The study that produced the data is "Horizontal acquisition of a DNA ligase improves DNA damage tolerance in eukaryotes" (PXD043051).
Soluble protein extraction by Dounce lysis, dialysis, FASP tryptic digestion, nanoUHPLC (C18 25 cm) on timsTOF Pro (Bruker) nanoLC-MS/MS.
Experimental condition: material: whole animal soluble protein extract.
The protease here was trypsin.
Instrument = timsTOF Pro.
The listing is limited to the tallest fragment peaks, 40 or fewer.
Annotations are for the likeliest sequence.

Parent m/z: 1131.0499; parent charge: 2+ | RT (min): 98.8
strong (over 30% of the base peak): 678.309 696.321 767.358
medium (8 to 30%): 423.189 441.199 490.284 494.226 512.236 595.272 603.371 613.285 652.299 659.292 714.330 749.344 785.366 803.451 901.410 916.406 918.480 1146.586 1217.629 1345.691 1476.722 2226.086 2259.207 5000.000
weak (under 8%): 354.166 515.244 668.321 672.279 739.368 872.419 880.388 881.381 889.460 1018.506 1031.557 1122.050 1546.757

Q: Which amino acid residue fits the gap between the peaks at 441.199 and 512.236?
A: A difference of 71.037 is observed; it matches alanine (A), residue mass 71.037.

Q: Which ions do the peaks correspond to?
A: y4 490.284, y5 603.371, y7 803.451, y8 918.480, y9 1031.557, y10 1146.586, y11 1217.629, y12 1345.691, y13 1476.722, b3 354.166, b4 441.199, b5 512.236, b6 613.285, b7 714.330, b8 785.366, b9 916.406, b4-H2O 423.189, b5-H2O 494.226, b6-H2O 595.272, b7-H2O 696.321, b8-H2O 767.358, p-H2O(2+) 1122.050

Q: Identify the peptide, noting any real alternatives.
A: (pyro)-QLESATTAMQADLDEALTELK
Assignment confidence: 99%

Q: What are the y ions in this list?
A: y4, y5, y7, y8, y9, y10, y11, y12 and y13.

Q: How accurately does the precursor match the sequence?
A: Using the theoretical m/z of 1131.0463, one obtains an error of +3.2 ppm.

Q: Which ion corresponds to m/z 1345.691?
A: The peak at m/z 1345.691 belongs to y12, i.e. the last 12 residues (QADLDEALTELK), charge 1+.